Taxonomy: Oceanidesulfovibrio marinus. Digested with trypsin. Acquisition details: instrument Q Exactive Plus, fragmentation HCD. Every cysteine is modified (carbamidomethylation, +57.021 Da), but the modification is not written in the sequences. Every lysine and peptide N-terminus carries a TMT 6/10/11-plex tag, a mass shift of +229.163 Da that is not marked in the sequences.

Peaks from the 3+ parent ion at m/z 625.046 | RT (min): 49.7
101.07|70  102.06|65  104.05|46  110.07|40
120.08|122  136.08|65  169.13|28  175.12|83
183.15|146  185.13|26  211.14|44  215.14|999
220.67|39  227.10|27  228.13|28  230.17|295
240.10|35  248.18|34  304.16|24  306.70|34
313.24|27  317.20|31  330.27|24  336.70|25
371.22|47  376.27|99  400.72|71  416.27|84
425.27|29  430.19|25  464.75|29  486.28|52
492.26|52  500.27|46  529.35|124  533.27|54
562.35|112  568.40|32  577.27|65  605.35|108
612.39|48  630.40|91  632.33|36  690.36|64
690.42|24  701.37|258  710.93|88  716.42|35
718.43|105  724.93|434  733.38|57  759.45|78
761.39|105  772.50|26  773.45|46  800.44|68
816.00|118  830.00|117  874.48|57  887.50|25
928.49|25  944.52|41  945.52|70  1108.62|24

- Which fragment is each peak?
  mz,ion
215.14,y2 +PV
425.27,y4 +PI
317.20,b1 +S
416.27,b2 +V
529.35,b3 +L
630.40,b4 +T
759.45,b5 +E
887.50,b6 +Q
944.52,b7 +G
724.93,b9++ +FK
773.45,b10++ +P
830.00,b11++ +I
612.39,b4-H2O
716.42,b9-NH3++
183.15,PI-CO internal
211.14,PI internal
562.35,GFK internal
568.40,KPI internal
690.42,QGFK internal
101.07,immonium Q
102.06,immonium E
120.08,immonium F
230.17,whole tag

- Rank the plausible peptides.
  SVLTEQGFKPIPV
Confidence: confident

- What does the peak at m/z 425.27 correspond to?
  The ion at m/z 425.27 is y4, corresponding to the last 4 residues (PIPV), charge 1+.